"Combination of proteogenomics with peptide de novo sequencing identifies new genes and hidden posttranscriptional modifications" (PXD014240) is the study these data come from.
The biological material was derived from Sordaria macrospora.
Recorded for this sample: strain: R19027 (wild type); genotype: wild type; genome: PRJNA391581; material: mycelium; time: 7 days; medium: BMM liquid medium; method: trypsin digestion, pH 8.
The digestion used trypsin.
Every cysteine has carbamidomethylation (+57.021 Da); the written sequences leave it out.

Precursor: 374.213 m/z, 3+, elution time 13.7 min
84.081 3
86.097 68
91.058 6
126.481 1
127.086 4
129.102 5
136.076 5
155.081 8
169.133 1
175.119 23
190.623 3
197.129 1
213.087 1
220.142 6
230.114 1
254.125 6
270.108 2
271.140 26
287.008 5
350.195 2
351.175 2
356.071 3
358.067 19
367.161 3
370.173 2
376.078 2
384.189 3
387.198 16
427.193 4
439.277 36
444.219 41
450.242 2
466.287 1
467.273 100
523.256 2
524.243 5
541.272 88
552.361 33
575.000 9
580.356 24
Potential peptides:
1) NRPVIPGPDR (secure)
Elemental formula: C48H81N17O14 | Theoretical neutral mass: 1119.6149 Da | Share of listed intensity explained: 87% | Bonds covered: 5 of 9 | Source protein: AAA+ ATPase domain-containing protein (SMACR_05319, A0A8S8ZXR7) | Location: 1113-1122 | Taxon: Sordaria macrospora | Neutral mass: 1119.617 Da
Identified fragments:
Imm-L/I	86.097
int(PG-CO)	127.086
int(PG)	155.081
int(PV-CO)	169.133
y1	175.119
int(PV)	197.129
int(PD)	213.087
b2-NH3	254.125
int(GPD)	270.108
y5++	271.140
b3-H2O	350.195
b3-NH3	351.175
int(PGPD)	367.161
y3-NH3	370.173
y3	387.198
y4-NH3	427.193
a4	439.277
y4	444.219
b4-NH3	450.242
b4	467.273
y5-H2O	523.256
y5-NH3	524.243
y5	541.272
a5	552.361
b5	580.356